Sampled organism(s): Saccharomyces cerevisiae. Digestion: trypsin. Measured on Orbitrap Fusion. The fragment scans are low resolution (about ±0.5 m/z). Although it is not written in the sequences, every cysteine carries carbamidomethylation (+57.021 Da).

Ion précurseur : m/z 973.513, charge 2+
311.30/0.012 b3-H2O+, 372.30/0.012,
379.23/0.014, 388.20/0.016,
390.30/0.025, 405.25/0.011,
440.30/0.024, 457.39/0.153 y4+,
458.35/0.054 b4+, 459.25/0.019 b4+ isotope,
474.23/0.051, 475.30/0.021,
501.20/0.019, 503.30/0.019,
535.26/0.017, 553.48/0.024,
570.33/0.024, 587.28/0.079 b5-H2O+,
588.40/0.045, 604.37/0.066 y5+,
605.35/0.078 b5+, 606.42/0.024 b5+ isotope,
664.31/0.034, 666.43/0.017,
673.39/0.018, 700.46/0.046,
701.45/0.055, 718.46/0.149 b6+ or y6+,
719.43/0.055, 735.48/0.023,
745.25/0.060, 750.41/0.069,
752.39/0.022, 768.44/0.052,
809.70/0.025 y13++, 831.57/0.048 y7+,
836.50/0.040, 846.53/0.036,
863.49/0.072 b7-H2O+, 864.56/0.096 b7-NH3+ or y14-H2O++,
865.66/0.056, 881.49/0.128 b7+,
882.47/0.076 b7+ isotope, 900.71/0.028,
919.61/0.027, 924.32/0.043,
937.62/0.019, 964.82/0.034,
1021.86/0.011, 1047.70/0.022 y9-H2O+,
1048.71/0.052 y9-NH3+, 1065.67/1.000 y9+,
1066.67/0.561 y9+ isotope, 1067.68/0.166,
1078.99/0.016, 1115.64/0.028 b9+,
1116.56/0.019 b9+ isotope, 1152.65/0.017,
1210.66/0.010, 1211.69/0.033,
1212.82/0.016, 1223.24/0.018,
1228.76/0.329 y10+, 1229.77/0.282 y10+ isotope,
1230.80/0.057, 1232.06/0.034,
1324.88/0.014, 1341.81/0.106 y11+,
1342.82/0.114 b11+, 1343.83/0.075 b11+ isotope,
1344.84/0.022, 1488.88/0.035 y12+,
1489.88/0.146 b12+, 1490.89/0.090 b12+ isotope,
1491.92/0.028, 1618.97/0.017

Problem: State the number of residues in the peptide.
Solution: It has 16 residues.

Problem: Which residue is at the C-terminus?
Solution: Lysine, symbol K.

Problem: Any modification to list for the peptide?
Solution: No reportable modification.

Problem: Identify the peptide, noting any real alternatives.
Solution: LSQEFLYPHLNFPNVK - 0.99